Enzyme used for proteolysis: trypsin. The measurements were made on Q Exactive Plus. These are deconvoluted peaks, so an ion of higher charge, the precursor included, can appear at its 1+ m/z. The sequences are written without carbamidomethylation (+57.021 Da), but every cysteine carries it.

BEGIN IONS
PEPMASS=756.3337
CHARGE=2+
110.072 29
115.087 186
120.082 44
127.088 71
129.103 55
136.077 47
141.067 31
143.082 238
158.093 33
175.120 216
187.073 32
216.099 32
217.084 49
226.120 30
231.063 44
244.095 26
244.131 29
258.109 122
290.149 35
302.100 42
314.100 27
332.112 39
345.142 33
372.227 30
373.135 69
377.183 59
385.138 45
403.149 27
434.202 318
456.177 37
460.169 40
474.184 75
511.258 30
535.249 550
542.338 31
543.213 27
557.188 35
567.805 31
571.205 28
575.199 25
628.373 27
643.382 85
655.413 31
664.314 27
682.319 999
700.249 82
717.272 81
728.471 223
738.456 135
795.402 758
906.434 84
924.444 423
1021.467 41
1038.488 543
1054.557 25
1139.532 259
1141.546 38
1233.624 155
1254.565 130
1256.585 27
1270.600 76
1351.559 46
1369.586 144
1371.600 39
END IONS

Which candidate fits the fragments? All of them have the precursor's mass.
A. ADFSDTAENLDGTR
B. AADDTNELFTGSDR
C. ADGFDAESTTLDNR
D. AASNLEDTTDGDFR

Best fit: B

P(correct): 99%
Interpreted peaks: y6 682.319; y7 795.402; y5 535.249; y9 1038.488; y8 924.444; y4 434.202; y10 1139.532; b2 143.082; y1 175.120; a2 115.087; y12 1369.586; y11 1254.565; b3 258.109; y8-H2O 906.434; b7-NH3 700.249; b7 717.272; b5 474.184; b4 373.135; y3 377.183; internal-DT 217.084; imm F 120.082; internal-DD 231.063; internal-ADD 302.100; y9-NH3 1021.467; internal-DTNE 460.169; internal-DDT 332.112; b5-H2O 456.177; y2 290.149; a4 345.142; y1-NH3 158.093; internal-AD 187.073; internal-TN 216.099; b6-NH3 571.205; internal-ADDT 403.149; internal-DDT-H2O 314.100; y6-H2O 664.314; internal-NE 244.095